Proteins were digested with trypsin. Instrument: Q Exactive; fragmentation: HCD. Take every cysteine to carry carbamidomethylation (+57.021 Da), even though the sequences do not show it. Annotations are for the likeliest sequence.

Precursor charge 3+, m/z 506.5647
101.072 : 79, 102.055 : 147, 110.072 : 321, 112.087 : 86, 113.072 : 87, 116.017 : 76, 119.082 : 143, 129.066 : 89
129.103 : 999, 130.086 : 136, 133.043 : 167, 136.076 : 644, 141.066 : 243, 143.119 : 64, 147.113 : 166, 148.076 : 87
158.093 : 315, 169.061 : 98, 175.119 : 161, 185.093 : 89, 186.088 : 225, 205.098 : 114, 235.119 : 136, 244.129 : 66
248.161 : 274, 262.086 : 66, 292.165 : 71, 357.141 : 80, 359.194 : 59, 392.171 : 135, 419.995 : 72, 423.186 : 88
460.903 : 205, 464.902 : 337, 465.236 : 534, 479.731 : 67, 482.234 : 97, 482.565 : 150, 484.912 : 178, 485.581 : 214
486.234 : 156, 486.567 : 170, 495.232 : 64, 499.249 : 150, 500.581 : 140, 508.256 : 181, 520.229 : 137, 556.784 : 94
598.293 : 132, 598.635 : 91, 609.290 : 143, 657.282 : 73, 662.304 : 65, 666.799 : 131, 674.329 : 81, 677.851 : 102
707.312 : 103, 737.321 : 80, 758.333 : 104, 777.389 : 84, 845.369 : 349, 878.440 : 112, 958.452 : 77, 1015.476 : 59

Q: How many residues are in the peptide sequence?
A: Residue count: 14.

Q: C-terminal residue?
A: Arginine, R.

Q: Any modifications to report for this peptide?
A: None.

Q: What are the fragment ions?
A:
- 175.119: y1
- 392.171: y3
- 520.229: y4
- 657.282: y5
- 758.333: y6
- 845.369: y7
- 423.186: y7^2+
- 958.452: y8
- 479.731: y8^2+
- 609.290: y11^2+
- 666.799: y12^2+
- 186.088: b2
- 169.061: b2-NH3
- 158.093: a2
- 101.072: imm Q
- 110.072: imm H
- 112.087: imm R-NH3
- 133.043: imm C(cam)

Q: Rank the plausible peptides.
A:
1. NADGTTLSTHQGCR (99%)

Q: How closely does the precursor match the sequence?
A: m/z calculated: 506.5636. Resulting error: +2.2 ppm.

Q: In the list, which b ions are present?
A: b2.

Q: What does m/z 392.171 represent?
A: m/z 392.171: y3, the last 3 residues (GCR), charge 1+.

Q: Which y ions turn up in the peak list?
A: y1, y3, y4, y5, y6, y7, y8, y11 and y12.